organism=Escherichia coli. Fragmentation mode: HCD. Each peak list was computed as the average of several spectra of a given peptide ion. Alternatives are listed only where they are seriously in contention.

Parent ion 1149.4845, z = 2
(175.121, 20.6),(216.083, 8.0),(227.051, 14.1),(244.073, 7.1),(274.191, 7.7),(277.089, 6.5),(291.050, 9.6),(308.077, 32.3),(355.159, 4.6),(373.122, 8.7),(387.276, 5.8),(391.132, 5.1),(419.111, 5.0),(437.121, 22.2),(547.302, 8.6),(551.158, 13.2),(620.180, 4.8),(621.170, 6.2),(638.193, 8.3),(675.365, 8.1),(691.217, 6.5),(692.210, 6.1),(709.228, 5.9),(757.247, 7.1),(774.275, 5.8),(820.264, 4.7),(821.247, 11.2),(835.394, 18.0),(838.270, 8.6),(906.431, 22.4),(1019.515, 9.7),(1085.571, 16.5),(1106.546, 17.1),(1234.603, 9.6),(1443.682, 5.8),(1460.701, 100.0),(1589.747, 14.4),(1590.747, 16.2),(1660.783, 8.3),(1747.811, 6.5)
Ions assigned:
175.121	y1
274.191	y2
387.276	y3
547.302	y4
675.365	y5
835.394	y6
906.431	y7
1019.515	y8
1106.546	y9
1234.603	y10
1460.701	y12
1589.747	y13
1660.783	y14
1747.811	y15
308.077	b2
437.121	b3
551.158	b4
638.193	b5
709.228	b6
838.270	b7
1443.682	y12-17
244.073	b2-64
373.122	b3-64
419.111	b3-18
620.180	b5-18
621.170	b5-17
691.217	b6-18
692.210	b6-17
774.275	b7-64
820.264	b7-18
821.247	b7-17
277.089	int. M[Oxidation]E
355.159	int. PEQ
391.132	int. M[Oxidation]EN
1590.747	y13+i
Possible sequences:
#1 C[Carbamidomethyl]M[Oxidation]ENSAEPEQSLAC[Carbamidomethyl]QC[Carbamidomethyl]LVR, 99%
Molecular formula: C89H148N28O35S4 | Bond coverage: 16 of 18 | Residues the ladder does not order: C1-M2, P8-E9